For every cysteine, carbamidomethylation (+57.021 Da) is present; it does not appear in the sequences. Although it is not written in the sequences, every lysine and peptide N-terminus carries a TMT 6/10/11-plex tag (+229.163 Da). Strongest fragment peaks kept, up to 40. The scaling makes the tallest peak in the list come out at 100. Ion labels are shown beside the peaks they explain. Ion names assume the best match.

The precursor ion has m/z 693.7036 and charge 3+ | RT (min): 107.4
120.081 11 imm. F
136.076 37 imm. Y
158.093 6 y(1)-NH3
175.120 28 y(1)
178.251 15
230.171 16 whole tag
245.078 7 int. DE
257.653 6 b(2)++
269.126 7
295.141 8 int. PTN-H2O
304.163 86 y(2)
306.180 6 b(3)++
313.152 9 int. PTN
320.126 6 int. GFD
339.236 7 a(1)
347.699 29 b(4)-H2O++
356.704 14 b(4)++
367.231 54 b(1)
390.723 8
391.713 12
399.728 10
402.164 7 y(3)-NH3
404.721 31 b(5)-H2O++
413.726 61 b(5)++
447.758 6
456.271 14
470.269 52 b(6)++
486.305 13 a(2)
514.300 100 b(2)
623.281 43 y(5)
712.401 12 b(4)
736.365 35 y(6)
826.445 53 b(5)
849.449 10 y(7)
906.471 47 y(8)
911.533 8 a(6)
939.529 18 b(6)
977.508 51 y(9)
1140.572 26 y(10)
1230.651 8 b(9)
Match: HFPTNLYAGILGFDER
Match probability: 0.99
Close rivals: none in contention
Modified residues: only the fixed ones
Molecular formula: C94[13C]4H144N23[15N]O26
Monoisotopic mass: 2078.0788 Da
Error: +4.9 ppm
Matched intensity: 93%
Bond coverage: 13 of 15
From protein: LemA family protein (Dhaf_0874, B8FX51)
Location: 151-166
Precursor neutral mass: 2078.089 Da

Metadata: Species: Desulfitobacterium hafniense DCB-2. Recorded for this sample: strain: DCB-2; material: cells; extract: OFF-Gel peptide fraction; fraction: 05. The digestion used trypsin. How were the spectra acquired? On Orbitrap Fusion Lumos, using HCD.